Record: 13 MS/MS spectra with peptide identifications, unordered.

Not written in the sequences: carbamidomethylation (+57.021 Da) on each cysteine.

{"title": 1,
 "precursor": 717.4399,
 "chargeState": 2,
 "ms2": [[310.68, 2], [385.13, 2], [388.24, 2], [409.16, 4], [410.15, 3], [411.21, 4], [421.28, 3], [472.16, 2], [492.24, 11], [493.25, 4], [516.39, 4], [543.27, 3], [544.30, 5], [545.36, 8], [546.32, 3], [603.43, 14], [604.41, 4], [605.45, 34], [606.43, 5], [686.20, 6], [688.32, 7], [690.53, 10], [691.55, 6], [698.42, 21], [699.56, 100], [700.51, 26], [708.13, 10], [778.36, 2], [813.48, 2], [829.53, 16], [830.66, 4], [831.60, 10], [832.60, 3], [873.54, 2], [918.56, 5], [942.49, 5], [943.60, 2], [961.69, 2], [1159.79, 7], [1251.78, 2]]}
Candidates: {"[-17.0265]-QIPVALLISQLQK": "99%"}
Peak labels: 388.24 (y3) | 421.28 (b4) | 492.24 (b5) | 493.25 (b5 M+1) | 516.39 (y4) | 603.43 (y5) | 604.41 (y5 M+1) | 605.45 (b6) | 606.43 (b6 M+1) | 690.53 (a7) | 698.42 (y6-H2O) | 699.56 (y6-NH3) | 813.48 (b8-H2O) | 829.53 (y7) | 830.66 (y7 M+1) | 831.60 (b8) | 832.60 (b8 M+1) | 918.56 (b9) | 1159.79 (b11)

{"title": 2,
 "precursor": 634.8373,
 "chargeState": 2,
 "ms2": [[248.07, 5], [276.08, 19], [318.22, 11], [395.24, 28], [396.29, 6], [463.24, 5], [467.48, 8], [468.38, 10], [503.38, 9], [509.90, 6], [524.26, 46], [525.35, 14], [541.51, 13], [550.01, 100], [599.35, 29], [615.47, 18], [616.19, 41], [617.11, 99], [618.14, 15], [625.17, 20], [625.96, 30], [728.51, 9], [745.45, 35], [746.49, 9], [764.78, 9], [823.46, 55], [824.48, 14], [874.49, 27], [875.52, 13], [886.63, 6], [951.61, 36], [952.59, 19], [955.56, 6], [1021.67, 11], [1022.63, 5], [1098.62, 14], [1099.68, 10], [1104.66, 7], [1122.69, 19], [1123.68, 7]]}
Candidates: {"GLFQWLEFTK": "99%"}
Peak labels: 248.07 (y2) | 318.22 (b3) | 395.24 (y3) | 396.29 (y3 M+1) | 467.48 (y7-H2O²⁺) | 524.26 (y4) | 525.35 (y4 M+1) | 550.01 (y8²⁺) | 625.96 (precursor-H2O²⁺) | 728.51 (b6-NH3) | 745.45 (b6) | 746.49 (b6 M+1) | 823.46 (y6) | 824.48 (y6 M+1) | 874.49 (b7) | 875.52 (b7 M+1) | 951.61 (y7) | 952.59 (y7 M+1) | 1021.67 (b8) | 1022.63 (b8 M+1) | 1098.62 (y8) | 1099.68 (y8 M+1) | 1104.66 (b9-H2O) | 1122.69 (b9) | 1123.68 (b9 M+1)

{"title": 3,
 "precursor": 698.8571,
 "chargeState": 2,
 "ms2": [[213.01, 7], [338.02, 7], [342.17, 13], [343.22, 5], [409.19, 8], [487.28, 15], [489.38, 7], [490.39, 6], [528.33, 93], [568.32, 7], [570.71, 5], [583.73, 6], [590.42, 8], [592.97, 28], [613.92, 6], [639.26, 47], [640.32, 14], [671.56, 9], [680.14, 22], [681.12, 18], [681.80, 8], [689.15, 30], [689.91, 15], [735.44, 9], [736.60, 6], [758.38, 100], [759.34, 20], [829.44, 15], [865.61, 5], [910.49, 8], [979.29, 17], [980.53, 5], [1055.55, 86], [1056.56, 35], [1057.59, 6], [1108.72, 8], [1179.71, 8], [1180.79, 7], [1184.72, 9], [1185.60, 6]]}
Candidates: {"IVEPEAPSSPSQR": "99%"}
Peak labels: 342.17 (b3) | 487.28 (y4) | 528.33 (y10²⁺) | 568.32 (b5) | 583.73 (y11-H2O²⁺) | 592.97 (y11²⁺) | 639.26 (b6) | 640.32 (b6 M+1) | 758.38 (y7) | 759.34 (y7 M+1) | 829.44 (y8) | 910.49 (b9) | 1055.55 (y10) | 1056.56 (y10 M+1) | 1184.72 (y11) | 1185.60 (y11 M+1)

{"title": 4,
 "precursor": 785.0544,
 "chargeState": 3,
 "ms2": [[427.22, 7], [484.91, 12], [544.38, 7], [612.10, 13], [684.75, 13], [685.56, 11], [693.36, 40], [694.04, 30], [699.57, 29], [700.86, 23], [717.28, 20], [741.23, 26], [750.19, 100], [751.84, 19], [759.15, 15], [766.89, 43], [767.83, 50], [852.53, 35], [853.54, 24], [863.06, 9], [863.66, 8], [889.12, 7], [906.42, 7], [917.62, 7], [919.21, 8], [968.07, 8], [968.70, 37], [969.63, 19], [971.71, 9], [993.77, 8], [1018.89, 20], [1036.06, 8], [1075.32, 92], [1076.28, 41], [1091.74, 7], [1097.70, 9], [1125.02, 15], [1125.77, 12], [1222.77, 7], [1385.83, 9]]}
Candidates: {"RSYNAFLPSDAYPTDISHLVS": "90%"}
Peak labels: 484.91 (y9²⁺) | 612.10 (b11²⁺) | 684.75 (b12-H2O²⁺ or b12-NH3²⁺) | 693.36 (b12²⁺) | 717.28 (b19³⁺) | 750.19 (b20³⁺) | 751.84 (y14²⁺) | 852.53 (b7) | 853.54 (b7 M+1) | 906.42 (b16²⁺) | 968.70 (y9) | 969.63 (y9 M+1) | 1018.89 (b18²⁺) | 1075.32 (b19²⁺) | 1125.02 (b20²⁺) | 1222.77 (b11) | 1385.83 (b12)

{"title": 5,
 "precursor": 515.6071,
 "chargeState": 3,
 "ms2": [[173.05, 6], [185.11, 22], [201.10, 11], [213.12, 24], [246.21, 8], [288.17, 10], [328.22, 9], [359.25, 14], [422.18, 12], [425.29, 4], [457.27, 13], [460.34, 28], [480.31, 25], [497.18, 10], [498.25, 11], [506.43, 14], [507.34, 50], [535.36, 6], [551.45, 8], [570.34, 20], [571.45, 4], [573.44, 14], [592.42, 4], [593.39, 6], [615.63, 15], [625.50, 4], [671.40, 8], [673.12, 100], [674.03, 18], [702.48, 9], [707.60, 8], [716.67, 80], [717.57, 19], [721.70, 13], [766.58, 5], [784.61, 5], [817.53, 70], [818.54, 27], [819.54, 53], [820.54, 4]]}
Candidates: {"ISDGAYEIALSHIR": "99%"}
Peak labels: 173.05 (a2) | 201.10 (b2) | 213.12 (y3²⁺) | 288.17 (y2) | 551.45 (y9²⁺) | 615.63 (y11²⁺) | 625.50 (y5) | 673.12 (y12²⁺) | 707.60 (y13-H2O²⁺) | 716.67 (y13²⁺)

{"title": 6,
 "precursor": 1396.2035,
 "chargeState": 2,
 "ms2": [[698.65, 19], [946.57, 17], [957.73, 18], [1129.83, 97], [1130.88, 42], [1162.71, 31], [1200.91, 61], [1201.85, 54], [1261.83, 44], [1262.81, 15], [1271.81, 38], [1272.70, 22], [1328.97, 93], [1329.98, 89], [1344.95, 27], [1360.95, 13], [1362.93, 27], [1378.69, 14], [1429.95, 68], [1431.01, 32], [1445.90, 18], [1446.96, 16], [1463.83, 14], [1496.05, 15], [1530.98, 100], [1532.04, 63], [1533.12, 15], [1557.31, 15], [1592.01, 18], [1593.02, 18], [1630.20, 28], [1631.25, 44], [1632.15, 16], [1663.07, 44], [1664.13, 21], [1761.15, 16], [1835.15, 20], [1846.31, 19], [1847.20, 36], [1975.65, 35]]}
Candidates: {"AAEEVIFGESEVTTGAAGDLQQVTGLAK": "90%"}
Peak labels: 698.65 (y7-H2O) | 946.57 (b9) | 957.73 (y9) | 1129.83 (y11) | 1130.88 (y11 M+1) | 1162.71 (b11) | 1200.91 (y12) | 1201.85 (y12 M+1) | 1261.83 (b12) | 1262.81 (b12 M+1) | 1271.81 (y13) | 1272.70 (y13 M+1) | 1328.97 (y14) | 1329.98 (y14 M+1) | 1344.95 (b13-H2O) | 1360.95 (y27²⁺) | 1362.93 (b13) | 1429.95 (y15) | 1431.01 (y15 M+1) | 1445.90 (b14-H2O) | 1446.96 (b14-H2O M+1) | 1463.83 (b14) | 1530.98 (y16) | 1532.04 (y16 M+1) | 1592.01 (b16) | 1593.02 (b16 M+1) | 1630.20 (y17) | 1663.07 (b17) | 1664.13 (b17 M+1) | 1835.15 (b19) | 1846.31 (y19)

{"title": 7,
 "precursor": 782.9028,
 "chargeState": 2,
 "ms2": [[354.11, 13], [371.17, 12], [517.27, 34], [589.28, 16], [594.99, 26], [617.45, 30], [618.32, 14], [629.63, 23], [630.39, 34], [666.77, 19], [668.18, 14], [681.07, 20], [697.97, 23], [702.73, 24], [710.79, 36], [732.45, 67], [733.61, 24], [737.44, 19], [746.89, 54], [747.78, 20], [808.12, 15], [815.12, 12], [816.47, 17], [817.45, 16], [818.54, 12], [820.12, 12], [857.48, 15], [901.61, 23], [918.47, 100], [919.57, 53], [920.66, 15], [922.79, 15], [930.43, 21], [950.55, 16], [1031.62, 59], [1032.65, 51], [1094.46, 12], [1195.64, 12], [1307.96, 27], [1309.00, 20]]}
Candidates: {"QELYLWDSVAAAAK": "90%"}
Peak labels: 354.11 (b3-NH3) | 371.17 (b3) | 517.27 (b4-NH3) | 617.45 (y7) | 618.32 (y7 M+1) | 630.39 (b5-NH3) | 732.45 (y8) | 733.61 (y8 M+1) | 816.47 (b6-NH3) | 918.47 (y9) | 919.57 (y9 M+1) | 930.43 (b7-H2O) | 1031.62 (y10)

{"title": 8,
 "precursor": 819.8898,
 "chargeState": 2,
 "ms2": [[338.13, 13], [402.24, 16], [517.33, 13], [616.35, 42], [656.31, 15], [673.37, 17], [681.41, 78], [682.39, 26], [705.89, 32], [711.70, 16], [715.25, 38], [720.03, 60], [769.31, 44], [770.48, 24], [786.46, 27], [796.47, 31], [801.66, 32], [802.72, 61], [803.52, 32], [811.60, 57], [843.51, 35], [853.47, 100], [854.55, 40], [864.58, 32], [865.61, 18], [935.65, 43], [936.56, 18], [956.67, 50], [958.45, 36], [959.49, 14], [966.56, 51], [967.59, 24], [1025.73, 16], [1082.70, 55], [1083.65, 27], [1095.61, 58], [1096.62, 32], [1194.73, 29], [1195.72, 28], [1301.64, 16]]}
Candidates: {"NSGGEVELGDPFVYR": "99%"}
Peak labels: 338.13 (y2) | 656.31 (b7-NH3) | 673.37 (b7) | 681.41 (y5) | 682.39 (y5 M+1) | 786.46 (b8) | 796.47 (y6) | 843.51 (b9) | 853.47 (y7) | 854.55 (y7 M+1) | 958.45 (b10) | 959.49 (b10 M+1) | 966.56 (y8) | 967.59 (y8 M+1) | 1095.61 (y9) | 1096.62 (y9 M+1) | 1194.73 (y10) | 1301.64 (b13)

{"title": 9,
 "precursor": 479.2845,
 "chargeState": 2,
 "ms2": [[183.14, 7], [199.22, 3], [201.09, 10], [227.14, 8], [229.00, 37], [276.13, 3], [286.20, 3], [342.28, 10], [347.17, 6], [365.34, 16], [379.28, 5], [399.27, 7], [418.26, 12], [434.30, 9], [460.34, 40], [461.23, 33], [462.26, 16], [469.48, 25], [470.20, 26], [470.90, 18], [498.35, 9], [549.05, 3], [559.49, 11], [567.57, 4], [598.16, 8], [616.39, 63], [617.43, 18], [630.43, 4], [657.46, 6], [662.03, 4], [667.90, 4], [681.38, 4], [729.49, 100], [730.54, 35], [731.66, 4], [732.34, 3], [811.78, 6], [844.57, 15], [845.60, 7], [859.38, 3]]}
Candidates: {"IDIGVLAEK": "99%"}
Peak labels: 201.09 (a2) | 229.00 (b2) | 276.13 (y2) | 342.28 (b3) | 347.17 (y3) | 365.34 (y7²⁺) | 399.27 (b4) | 460.34 (y4) | 470.20 (precursor-H2O²⁺) | 498.35 (b5) | 559.49 (y5) | 616.39 (y6) | 617.43 (y6 M+1) | 729.49 (y7) | 730.54 (y7 M+1) | 844.57 (y8) | 845.60 (y8 M+1)

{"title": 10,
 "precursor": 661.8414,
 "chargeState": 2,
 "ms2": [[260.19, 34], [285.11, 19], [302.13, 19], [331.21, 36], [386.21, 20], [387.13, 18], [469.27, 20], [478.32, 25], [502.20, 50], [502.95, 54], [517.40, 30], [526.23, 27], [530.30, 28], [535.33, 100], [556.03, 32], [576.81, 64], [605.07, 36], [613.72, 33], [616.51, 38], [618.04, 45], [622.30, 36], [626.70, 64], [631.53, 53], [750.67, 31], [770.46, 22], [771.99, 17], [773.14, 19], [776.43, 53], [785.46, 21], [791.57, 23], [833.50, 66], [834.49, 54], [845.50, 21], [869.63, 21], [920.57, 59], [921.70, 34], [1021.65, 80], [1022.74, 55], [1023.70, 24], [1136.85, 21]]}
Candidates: {"WDTSGLQGFALK": "99%"}
Peak labels: 260.19 (y2) | 285.11 (b2-NH3) | 302.13 (b2) | 331.21 (y3) | 478.32 (y4) | 517.40 (y5-H2O) | 535.33 (y5) | 770.46 (b7-H2O) | 776.43 (y7) | 833.50 (y8) | 845.50 (b8) | 920.57 (y9) | 921.70 (y9 M+1) | 1021.65 (y10) | 1022.74 (y10 M+1)

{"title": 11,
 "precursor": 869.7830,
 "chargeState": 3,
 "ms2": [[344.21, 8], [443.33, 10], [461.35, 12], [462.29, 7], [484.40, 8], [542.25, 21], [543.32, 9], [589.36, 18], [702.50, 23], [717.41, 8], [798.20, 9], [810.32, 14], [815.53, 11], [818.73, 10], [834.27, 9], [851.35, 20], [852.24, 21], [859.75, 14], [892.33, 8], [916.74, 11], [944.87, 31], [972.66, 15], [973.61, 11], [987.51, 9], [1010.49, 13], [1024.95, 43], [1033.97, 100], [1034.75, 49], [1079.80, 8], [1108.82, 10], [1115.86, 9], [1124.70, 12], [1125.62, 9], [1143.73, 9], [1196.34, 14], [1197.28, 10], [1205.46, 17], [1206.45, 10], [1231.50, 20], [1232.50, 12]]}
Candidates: {"VVDEVPWFGIEQEYTLLQTNVK": "99%"}
Peak labels: 443.33 (b4) | 461.35 (y4) | 542.25 (b5) | 543.32 (b5 M+1) | 589.36 (y5) | 702.50 (y6) | 815.53 (y7) | 818.73 (y14²⁺) | 892.33 (y15²⁺) | 916.74 (y8) | 944.87 (b16-H2O²⁺) | 972.66 (b8) | 973.61 (b8 M+1) | 1010.49 (b17²⁺) | 1024.95 (y17-H2O²⁺ or y17-NH3²⁺) | 1033.97 (y17²⁺) | 1079.80 (y9) | 1115.86 (b19-H2O²⁺) | 1124.70 (b19²⁺ or b10-H2O) | 1196.34 (y20-H2O²⁺) | 1205.46 (y20²⁺) | 1231.50 (b21²⁺)

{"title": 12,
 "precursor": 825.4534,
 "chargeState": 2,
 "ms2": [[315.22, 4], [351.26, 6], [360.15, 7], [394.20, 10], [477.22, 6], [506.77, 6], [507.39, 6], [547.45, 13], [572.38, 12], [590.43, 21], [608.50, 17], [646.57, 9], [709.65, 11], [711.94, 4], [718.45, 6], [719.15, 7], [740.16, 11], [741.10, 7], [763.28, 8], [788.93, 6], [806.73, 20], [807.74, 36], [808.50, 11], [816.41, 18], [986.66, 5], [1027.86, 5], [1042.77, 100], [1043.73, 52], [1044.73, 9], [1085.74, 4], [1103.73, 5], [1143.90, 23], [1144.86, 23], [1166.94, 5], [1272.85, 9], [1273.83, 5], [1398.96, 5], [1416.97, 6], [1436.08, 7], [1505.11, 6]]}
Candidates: {"LTYETPEGLVSLLSK": "99%"}
Peak labels: 360.15 (b3-H2O) | 507.39 (b4) | 547.45 (y5) | 572.38 (y11²⁺) | 590.43 (b5-H2O) | 608.50 (b5) | 646.57 (y6) | 709.65 (y13-H2O²⁺) | 718.45 (y13²⁺) | 986.66 (b9-H2O) | 1042.77 (y10) | 1043.73 (y10 M+1) | 1085.74 (b10-H2O) | 1103.73 (b10) | 1143.90 (y11) | 1272.85 (y12) | 1273.83 (y12 M+1) | 1398.96 (b13-H2O) | 1416.97 (b13) | 1436.08 (y13)

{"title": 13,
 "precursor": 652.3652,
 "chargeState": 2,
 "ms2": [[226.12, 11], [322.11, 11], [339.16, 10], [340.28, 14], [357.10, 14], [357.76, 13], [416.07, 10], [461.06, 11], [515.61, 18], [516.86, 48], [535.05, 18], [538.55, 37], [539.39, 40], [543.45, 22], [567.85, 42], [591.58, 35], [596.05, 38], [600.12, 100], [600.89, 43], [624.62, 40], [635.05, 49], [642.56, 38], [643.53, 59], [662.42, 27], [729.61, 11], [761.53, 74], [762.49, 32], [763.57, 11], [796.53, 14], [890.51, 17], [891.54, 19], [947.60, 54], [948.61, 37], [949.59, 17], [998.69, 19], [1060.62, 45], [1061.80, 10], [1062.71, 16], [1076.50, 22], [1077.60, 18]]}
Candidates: {"DKLSVVSQTAQK": "99%"}
Peak labels: 226.12 (b2-H2O) | 339.16 (b3-H2O) | 340.28 (b3-NH3) | 515.61 (b10²⁺) | 543.45 (b5) | 642.56 (b6) | 643.53 (precursor-H2O²⁺) | 662.42 (y6) | 729.61 (b7) | 761.53 (y7) | 762.49 (y7 M+1) | 947.60 (y9) | 948.61 (y9 M+1) | 1060.62 (y10) | 1061.80 (y10 M+1)

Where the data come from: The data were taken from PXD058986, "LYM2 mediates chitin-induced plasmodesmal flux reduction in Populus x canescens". Organism of origin: Populus tremula x Populus alba. The study asks whether poplar LYM2 paralogs and PcLYM2-2 splice variants are made as proteins and bind chitin. Leaf protein extracts of soil-grown grey poplar were enriched on chitin magnetic beads, and the pull-downs were separated by SDS-PAGE, digested in-gel and analysed by LC-MS/MS; there is no control group. The protease used was trypsin. What were the spectra measured on? LTQ Orbitrap Velos. Fragment m/z values are accurate only to about 0.5.